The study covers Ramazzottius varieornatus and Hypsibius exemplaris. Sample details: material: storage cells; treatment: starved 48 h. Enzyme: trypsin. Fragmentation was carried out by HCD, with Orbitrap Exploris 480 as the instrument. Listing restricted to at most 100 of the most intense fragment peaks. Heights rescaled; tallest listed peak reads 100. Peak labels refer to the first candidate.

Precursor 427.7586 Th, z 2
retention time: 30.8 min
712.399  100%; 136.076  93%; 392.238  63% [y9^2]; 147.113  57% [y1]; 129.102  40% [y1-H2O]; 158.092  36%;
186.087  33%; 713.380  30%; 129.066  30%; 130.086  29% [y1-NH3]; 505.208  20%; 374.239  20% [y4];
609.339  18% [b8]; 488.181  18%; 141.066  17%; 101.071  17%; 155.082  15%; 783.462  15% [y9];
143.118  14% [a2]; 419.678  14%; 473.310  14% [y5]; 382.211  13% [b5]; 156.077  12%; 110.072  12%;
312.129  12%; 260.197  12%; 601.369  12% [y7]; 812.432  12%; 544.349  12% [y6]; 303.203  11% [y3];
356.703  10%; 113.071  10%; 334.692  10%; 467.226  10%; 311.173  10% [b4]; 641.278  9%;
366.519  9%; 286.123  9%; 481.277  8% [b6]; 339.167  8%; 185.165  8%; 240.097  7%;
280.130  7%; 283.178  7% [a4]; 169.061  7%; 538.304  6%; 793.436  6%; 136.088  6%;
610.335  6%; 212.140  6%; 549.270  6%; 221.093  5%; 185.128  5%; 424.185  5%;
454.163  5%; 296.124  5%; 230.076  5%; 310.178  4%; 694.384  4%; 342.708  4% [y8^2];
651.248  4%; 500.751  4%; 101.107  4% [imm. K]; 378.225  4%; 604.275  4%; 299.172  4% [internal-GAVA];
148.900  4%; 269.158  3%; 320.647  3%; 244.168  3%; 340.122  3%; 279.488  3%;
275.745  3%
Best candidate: AVT(-18.01)GAVAGVK
Posterior probability: 90%
Modifications: dehydration on T3 | Calculated monoisotopic mass: 853.5022 Da | Explained intensity: 34% | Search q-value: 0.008